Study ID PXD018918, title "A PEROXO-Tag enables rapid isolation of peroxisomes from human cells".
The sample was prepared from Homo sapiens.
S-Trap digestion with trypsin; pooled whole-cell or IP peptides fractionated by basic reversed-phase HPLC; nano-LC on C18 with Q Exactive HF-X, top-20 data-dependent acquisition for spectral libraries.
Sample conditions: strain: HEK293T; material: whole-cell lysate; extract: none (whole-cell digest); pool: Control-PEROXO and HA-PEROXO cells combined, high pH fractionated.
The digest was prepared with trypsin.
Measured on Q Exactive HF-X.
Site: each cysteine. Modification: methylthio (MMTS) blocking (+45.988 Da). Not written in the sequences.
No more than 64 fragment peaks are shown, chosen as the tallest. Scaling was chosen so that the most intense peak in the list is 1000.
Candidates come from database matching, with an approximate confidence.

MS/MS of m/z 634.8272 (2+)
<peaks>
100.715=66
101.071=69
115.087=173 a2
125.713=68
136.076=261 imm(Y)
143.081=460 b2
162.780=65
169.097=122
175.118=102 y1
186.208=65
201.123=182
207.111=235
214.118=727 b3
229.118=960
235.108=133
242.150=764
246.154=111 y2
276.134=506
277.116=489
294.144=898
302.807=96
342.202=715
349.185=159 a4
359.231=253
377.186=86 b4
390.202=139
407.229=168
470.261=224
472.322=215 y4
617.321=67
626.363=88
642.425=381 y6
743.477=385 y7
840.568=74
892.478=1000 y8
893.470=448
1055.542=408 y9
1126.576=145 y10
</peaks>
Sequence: AAAYCTGLLLAR (0.99)
Mods: only the fixed ones; Elemental formula: C55H93N15O15S2; Monoisotopic mass: 1267.6417 Da; Precursor error: -1.5 ppm; Explained intensity: 40%; Bond coverage: 8 of 11; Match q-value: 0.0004; Taxon: Homo sapiens; Neutral mass: 1267.640 Da; Order not fixed by the main ion series: G7-L8